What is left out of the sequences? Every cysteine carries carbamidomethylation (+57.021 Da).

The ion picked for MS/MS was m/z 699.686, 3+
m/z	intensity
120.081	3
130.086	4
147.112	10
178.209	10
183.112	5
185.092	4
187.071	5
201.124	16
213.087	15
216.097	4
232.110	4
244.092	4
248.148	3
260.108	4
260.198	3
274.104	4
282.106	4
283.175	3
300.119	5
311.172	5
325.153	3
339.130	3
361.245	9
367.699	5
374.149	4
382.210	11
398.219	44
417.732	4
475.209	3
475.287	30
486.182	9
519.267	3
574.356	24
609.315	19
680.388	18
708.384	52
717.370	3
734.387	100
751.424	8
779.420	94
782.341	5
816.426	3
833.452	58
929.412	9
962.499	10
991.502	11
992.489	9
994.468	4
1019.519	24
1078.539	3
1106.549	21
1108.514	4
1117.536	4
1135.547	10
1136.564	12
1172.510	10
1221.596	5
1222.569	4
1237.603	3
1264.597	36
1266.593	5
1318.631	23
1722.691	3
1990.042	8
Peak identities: y1 (147.112), y2 (260.198), y3 (361.245), y4 (475.287), y5 (574.356), y6 (734.387), y6++ (367.699), y7 (833.452), y8 (962.499), y9 (1019.519), y10 (1106.549), y12 (1318.631), y18++ (992.489), b3 (398.219), b5 (609.315), b6 (708.384), b7 (779.420), b9 (991.502), b10 (1078.539), b11 (1135.547), b12 (1264.597), y1-NH3 (130.086), y7-NH3 (816.426), b11-H2O (1117.536), a6 (680.388), a7 (751.424), PD-CO internal (185.092), GE internal (187.071), PD internal (213.087), NT internal (216.097), VC-CO internal (232.110), VC internal (260.108), SGE internal (274.104), PDS-H2O internal (282.106), PDS internal (300.119), PNV internal (311.172), CVN internal (374.149), PNVA internal (382.210), PDSGE internal (486.182), immonium F (120.081)
Peptide call: LFHPNVAPDSGEVCVNTLK (confident)
Mods: only the fixed ones
Chemical formula: C92H145N25O29S
Theoretical neutral mass: 2096.0361 Da
Explained intensity: 84%
Bonds covered: 15 of 18
Neutral mass: 2096.036 Da
Order taken from the database: F2-H3, P4-N5, P8-D9

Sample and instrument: The study's record names Spodoptera frugiperda and Trichoplusia ni. Recorded for this sample: strain: High Five; material: cells; extract: tryptic peptides, high pH reversed-phase prefractionated; method: MaxQuant Andromeda peak list, HCD FTMS. Proteins were proteolysed with trypsin. Multiply charged fragments may be listed at their singly charged m/z, since the data were charge-deconvoluted.